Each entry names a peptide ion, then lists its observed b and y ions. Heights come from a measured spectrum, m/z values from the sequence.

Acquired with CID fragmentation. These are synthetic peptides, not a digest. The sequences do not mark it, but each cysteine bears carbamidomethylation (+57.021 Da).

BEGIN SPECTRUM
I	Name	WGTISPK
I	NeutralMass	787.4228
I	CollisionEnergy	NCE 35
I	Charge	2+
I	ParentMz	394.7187
| Peak m/z | rel_int | ion |
| :-: | :-: | :-: |
| 244.166 | 100 | y2 |
| 444.282 | 25 | y4 |
| 545.329 | 75 | y5 |
| 602.351 | 100 | y6 |
END SPECTRUM

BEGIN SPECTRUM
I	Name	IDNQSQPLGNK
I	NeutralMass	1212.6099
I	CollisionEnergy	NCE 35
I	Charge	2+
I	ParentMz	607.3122
| Peak m/z | rel_int | ion |
| :-: | :-: | :-: |
| 229.118 | 3 | b2 |
| 261.156 | 3 | y2 |
| 318.177 | 20 | y3 |
| 343.161 | 3 | b3 |
| 431.261 | 3 | y4 |
| 436.235 | 4 | y8^2 |
| 471.220 | 12 | b4 |
| 493.257 | 32 | y9^2 |
| 528.314 | 100 | y5 |
| 550.770 | 6 | y10^2 |
| 558.252 | 8 | b5 |
| 656.373 | 13 | y6 |
| 686.310 | 37 | b6 |
| 743.405 | 39 | y7 |
| 783.363 | 1 | b7 |
| 871.463 | 7 | y8 |
| 896.447 | 14 | b8 |
| 953.469 | 3 | b9 |
| 985.506 | 8 | y9 |
| 1067.512 | 5 | b10 |
| 1100.533 | 4 | y10 |
END SPECTRUM

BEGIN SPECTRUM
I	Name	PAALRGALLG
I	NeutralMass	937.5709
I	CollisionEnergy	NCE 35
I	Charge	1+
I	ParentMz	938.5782
| Peak m/z | rel_int | ion |
| :-: | :-: | :-: |
| 353.218 | 6 | b4 |
| 509.319 | 21 | b5 |
| 566.341 | 4 | b6 |
| 586.367 | 5 | y6 |
| 637.378 | 5 | b7 |
| 699.451 | 4 | y7 |
| 750.462 | 31 | b8 |
| 770.488 | 6 | y8 |
| 841.525 | 4 | y9 |
| 863.546 | 100 | b9 |
END SPECTRUM

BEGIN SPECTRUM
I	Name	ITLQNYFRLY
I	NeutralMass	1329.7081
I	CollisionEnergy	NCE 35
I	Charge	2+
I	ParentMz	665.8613
| Peak m/z | rel_int | ion |
| :-: | :-: | :-: |
| 215.139 | 8 | b2 |
| 295.165 | 27 | y2 |
| 328.223 | 1 | b3 |
| 438.224 | 3 | y6^2 |
| 451.266 | 63 | y3 |
| 456.282 | 13 | b4 |
| 502.253 | 10 | y7^2 |
| 518.782 | 100 | b8^2 |
| 558.795 | 75 | y8^2 |
| 570.325 | 11 | b5 |
| 575.324 | 65 | b9^2 |
| 598.335 | 83 | y4 |
| 609.319 | 7 | y9^2 |
| 733.388 | 15 | b6 |
| 761.398 | 44 | y5 |
| 875.441 | 92 | y6 |
| 880.456 | 14 | b7 |
| 1003.500 | 50 | y7 |
| 1036.557 | 77 | b8 |
| 1116.584 | 38 | y8 |
| 1149.641 | 21 | b9 |
| 1217.631 | 7 | y9 |
END SPECTRUM

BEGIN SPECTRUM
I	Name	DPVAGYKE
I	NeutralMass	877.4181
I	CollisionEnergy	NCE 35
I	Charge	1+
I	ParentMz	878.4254
| Peak m/z | rel_int | ion |
| :-: | :-: | :-: |
| 383.193 | 1 | b4 |
| 440.214 | 4 | b5 |
| 496.240 | 5 | y4 |
| 567.277 | 10 | y5 |
| 603.277 | 19 | b6 |
| 666.346 | 3 | y6 |
| 731.372 | 4 | b7 |
| 763.398 | 100 | y7 |
END SPECTRUM